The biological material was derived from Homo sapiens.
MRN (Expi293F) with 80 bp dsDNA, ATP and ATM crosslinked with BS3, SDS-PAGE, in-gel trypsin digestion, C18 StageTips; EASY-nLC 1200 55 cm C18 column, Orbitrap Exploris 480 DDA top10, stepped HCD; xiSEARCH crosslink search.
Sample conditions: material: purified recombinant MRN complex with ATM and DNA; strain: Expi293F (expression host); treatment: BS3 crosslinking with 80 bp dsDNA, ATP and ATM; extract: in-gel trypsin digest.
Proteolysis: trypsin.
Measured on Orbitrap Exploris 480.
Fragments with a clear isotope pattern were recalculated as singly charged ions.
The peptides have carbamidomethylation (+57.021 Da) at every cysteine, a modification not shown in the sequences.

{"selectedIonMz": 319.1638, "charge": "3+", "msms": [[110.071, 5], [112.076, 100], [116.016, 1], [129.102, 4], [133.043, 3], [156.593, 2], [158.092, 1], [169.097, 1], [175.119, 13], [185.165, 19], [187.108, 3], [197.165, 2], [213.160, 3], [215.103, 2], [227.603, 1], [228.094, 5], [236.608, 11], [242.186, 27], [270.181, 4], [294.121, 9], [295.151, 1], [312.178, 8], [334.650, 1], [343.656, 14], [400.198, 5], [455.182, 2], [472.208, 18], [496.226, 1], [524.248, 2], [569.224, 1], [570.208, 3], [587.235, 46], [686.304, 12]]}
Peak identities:
175.119	y1
312.178	y2
156.593	y2^2+
472.208	y3
236.608	y3^2+
587.235	y4
294.121	y4^2+
686.304	y5
343.656	y5^2+
400.198	y6^2+
270.181	b2
158.092	y1-17
295.151	y2-17
455.182	y3-17
228.094	y3-17^2+
569.224	y4-18
570.208	y4-17
334.650	y5-18^2+
129.102	a1
242.186	a2
185.165	int(LV-28)
187.108	int(VD-28)
213.160	int(LV)
215.103	int(VD)
110.071	H immonium
133.043	C(cam) immonium
Proposed peptide: K[+27.9949]LVDCHR 0.85; something unlisted 0.15
Modifications: formylation on K1 | Formula: C39H66N14O12S | Calculated monoisotopic mass: 954.4705 Da | Intensity explained: 67% | Neutral mass: 954.470 Da